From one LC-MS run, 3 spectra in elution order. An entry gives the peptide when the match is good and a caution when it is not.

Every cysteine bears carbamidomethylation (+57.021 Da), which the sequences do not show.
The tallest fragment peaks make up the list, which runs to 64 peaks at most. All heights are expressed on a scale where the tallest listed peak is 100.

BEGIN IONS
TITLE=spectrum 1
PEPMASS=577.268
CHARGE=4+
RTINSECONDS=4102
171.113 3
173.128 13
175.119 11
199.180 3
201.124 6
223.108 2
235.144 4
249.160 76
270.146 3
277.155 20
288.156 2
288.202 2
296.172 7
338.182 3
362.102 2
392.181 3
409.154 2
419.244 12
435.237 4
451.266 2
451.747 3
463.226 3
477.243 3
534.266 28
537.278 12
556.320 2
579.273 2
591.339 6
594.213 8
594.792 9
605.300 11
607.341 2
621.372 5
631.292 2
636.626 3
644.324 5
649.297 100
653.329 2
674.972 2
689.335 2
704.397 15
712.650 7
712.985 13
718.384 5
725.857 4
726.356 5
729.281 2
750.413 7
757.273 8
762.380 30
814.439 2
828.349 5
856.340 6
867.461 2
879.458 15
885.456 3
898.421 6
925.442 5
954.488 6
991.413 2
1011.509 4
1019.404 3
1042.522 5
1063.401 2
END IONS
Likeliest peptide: GINDGDYVYVDGNPVDRPYR and a sodium ion in place of a proton (+21.982 Da), position not fixed by the fragments
Assignment confidence: probable
Interpreted peaks: [(175.119, "y1 +R"), (338.182, "y2 +Y"), (435.237, "y3 +P"), (591.339, "y4 +R"), (296.172, "y4++"), (451.747, "y7++ +PVD"), (537.278, "y9++ +GN"), (594.792, "y10++ +D"), (644.324, "y11++ +V"), (725.857, "y12++ +Y"), (712.650, "y18+++"), (171.113, "b2 +GI"), (594.213, "b6"), (757.273, "b7 +Y"), (856.340, "b8 +V"), (1019.404, "b9 +Y"), (689.335, "y5-NH3"), (885.456, "y7-NH3"), (729.281, "a7"), (828.349, "a8"), (991.413, "a9"), (712.985, "y18+++ M+1"), (726.356, "y12++ M+1")]

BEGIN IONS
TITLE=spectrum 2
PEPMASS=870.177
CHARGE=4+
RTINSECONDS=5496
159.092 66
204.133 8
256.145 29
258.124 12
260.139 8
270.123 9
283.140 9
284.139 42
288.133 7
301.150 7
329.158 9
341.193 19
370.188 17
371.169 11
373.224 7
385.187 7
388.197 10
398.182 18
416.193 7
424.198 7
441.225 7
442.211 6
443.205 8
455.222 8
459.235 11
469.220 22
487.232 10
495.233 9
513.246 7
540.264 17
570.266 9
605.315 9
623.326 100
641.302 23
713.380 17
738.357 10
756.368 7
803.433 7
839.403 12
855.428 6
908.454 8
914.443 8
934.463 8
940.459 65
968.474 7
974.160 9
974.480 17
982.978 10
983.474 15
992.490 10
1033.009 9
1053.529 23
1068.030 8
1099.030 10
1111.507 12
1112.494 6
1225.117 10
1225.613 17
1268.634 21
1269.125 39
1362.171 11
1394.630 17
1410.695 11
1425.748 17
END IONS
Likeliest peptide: AGTWTATPWSGAGLAVHTGEDPFNITTDPNAHGK
Assignment confidence: unlikely
Competing matches: AGTWTATPWSGAGIAVHTGEDPFNITTDPNAHGK - unlikely
Mass alone cannot separate the I and L versions.
Interpreted peaks for the leading candidate: [(204.133, "y2 +GK"), (341.193, "y3 +H"), (623.326, "y6 +PNA"), (738.357, "y7 +D"), (839.403, "y8 +T"), (940.459, "y9 +T"), (1053.529, "y10 +I"), (416.193, "b4"), (398.182, "b4-H2O"), (570.266, "b6-H2O"), (1410.695, "b15-H2O"), (388.197, "a4"), (283.140, "int. PNA"), (371.169, "int. PWS"), (385.187, "int. TPW"), (159.092, "Imm-W")]

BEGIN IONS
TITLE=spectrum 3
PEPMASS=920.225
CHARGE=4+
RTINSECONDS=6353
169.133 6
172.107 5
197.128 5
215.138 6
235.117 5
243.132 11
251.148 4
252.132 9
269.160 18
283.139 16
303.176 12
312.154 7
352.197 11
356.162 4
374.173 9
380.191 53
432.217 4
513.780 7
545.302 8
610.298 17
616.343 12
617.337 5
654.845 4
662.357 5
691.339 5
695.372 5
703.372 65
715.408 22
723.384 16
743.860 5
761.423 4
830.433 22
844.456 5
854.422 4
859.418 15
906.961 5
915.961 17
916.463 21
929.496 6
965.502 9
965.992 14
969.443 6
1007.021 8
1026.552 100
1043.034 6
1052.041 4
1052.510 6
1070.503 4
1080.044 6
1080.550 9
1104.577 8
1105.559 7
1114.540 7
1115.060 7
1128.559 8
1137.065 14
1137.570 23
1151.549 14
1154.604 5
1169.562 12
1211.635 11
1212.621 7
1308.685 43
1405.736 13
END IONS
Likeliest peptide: ELM[Oxidation]VQ[Deamidated]VHDTVPHTVNIVTAGNPPGQPIEVALEAGK
Assignment confidence: possible
Interpreted peaks: [(243.132, "b2 +EL"), (854.422, "b7"), (969.443, "b8 +D"), (1070.503, "b9 +T"), (1169.562, "b10 +V"), (859.418, "b15++"), (915.961, "b16++ +I"), (965.502, "b17++ +V"), (1080.044, "b20++ +TAG"), (1137.065, "b21++ +N"), (1105.559, "b10-CH4SO"), (1151.549, "b10-H2O"), (743.860, "b13-H2O++"), (906.961, "b16-H2O++"), (1007.021, "b18-H2O++"), (1043.034, "b19-NH3++"), (1128.559, "b21-NH3++"), (215.138, "a2"), (916.463, "b16++ M+1"), (1080.550, "b20++ M+1"), (1137.570, "b21++ M+1")]

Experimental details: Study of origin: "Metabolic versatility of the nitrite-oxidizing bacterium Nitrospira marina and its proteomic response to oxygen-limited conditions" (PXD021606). This sample is of Nitrospira marina Nb-295 origin. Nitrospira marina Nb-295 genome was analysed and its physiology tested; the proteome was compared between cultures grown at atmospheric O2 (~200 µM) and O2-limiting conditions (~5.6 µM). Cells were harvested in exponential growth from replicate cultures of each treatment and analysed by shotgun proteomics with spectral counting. Experimental condition: strain: Nb-295; material: cells. Digestion was done with trypsin. The measurements were made on Q Exactive.